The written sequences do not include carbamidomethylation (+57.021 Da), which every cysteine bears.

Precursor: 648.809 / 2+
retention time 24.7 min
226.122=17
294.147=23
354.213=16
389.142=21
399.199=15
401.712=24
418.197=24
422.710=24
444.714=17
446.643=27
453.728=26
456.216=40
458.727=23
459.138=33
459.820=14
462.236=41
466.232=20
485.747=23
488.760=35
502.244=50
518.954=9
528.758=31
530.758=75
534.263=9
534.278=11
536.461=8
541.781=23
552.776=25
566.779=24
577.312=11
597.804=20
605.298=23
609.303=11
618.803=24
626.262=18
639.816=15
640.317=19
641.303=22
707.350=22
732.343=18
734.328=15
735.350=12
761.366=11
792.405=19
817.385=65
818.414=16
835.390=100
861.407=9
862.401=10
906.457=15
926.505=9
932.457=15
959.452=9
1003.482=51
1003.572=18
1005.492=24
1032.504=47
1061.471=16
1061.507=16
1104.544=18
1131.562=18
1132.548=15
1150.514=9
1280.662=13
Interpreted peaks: y_3 at 294.15; y_5 at 462.24; b_5 at 534.26; b_6 at 605.30; b_8 at 835.39; b_8++ at 418.20; b_9 at 932.46; b_10 at 1003.48; b_10++ at 502.24; b_11++ at 530.76; b_12 at 1131.56; y_12-H2O at 1150.51; b_3-NH3 at 226.12; b_8-H2O at 817.39; prec-H2O++ at 639.82; prec-H2O++ isotope at 640.32
Best candidate: KGGQYAETPAGAF 0.98
PTMs: none
Elemental formula: C58H85N15O19
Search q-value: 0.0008
From protein: NADH-ubiquinone oxidoreductase subunit (CCNA_03718, A0A0H3CCA7)
Organism: Caulobacter vibrioides
Observed mass: 1295.603 Da

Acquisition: Sample species: Caulobacter vibrioides NA1000. Conditions of this sample: strain: NA1000; medium: PYE. Digestion protease: trypsin. Instrument for these spectra: timsTOF Pro.